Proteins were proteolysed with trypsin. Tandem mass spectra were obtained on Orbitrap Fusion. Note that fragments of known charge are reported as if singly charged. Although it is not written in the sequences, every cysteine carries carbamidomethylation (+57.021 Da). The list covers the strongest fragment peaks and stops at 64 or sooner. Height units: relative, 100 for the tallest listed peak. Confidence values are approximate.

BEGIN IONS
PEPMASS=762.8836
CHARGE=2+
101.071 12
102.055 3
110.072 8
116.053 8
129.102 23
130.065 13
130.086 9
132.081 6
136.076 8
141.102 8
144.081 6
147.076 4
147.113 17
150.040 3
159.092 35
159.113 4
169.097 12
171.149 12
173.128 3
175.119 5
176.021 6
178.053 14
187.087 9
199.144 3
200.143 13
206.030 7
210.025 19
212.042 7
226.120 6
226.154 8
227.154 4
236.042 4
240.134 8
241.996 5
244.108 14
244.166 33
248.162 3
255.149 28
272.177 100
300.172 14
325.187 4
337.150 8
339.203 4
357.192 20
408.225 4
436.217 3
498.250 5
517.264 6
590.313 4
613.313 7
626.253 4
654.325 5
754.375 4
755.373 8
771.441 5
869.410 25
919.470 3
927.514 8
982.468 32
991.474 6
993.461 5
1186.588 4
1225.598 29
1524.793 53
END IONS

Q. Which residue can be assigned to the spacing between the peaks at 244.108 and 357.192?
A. They sit 113.084 apart, and that matches leucine or isoleucine (L/I) (residue mass 113.084).

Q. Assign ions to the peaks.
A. 272.177 [y2]; 159.092 [immonium W]; 255.149 [y2-NH3]; 869.410 [y7]; 357.192 [b3]; 244.108 [b2]; 755.373 [y6]; 175.119 [y1]; 754.375 [precursor-NH3²⁺]; 102.055 [immonium E]

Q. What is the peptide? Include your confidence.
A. WGLAEVNPEAWPR, almost certain, 99%

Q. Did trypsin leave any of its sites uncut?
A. None were missed.

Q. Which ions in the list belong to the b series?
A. b2 and b3.

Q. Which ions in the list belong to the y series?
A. y1, y2, y6 and y7.